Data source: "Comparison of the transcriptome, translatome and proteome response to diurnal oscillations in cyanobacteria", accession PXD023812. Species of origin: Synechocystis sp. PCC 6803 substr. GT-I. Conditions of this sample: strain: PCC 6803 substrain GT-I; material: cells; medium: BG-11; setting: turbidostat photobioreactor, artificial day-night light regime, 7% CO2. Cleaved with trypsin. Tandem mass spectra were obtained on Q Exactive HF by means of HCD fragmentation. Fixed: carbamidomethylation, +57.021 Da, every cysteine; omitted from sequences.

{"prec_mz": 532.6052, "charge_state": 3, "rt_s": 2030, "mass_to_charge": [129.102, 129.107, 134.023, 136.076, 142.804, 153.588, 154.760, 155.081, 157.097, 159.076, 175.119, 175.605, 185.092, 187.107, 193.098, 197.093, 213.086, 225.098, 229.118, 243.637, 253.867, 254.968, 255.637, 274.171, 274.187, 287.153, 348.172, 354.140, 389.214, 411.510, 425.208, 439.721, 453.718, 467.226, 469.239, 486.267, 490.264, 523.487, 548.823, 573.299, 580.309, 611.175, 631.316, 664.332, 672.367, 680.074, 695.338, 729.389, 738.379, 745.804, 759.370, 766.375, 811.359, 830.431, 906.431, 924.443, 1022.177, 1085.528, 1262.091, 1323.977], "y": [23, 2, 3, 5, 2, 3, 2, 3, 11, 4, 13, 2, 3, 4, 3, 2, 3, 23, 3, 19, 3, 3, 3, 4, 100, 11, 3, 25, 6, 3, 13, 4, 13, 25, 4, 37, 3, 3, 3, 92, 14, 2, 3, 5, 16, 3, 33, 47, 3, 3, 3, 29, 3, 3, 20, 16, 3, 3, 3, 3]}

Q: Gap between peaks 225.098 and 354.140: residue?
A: Measured gap 129.042 versus residue mass 129.043: a match to glutamate (E).

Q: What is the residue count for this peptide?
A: A total of 15 residues.

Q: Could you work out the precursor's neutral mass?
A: The neutral mass is 1594.794 Da, from (m/z − 1.00728) × 3.

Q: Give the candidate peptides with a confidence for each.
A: SHEILDATGVSPDVR
Chance of being right: 0.99
Also possible: none found

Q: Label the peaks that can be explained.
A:
m/z 274.187: y2
m/z 573.299: y5
m/z 729.389: y7
m/z 486.267: y4
m/z 695.338: b6
m/z 766.375: b7
m/z 354.140: b3
m/z 467.226: b4
m/z 129.102: int. GV-28
m/z 225.098: b2
m/z 906.431: b9-18
m/z 243.637: y4^2
m/z 924.443: b9
m/z 672.367: y6
m/z 580.309: b5
m/z 425.208: b8-18^2
m/z 175.119: y1
m/z 453.718: b9-18^2
m/z 157.097: int. GV
m/z 287.153: y5^2
m/z 389.214: y3
m/z 469.239: y4-17
m/z 159.076: int. TG
m/z 187.107: int. VS
m/z 229.118: int. LD
m/z 348.172: b6^2
m/z 830.431: y8
m/z 213.086: int. PD
m/z 738.379: a7
m/z 185.092: int. SP

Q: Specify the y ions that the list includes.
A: y1, y2, y3, y4, y5, y6, y7 and y8.

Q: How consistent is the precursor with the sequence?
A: Since the calculated m/z is 532.6056, the error works out to -0.8 ppm.

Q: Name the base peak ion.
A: The ion observed at m/z 274.187 is y2. It represents the last 2 residues (VR), charge 1+.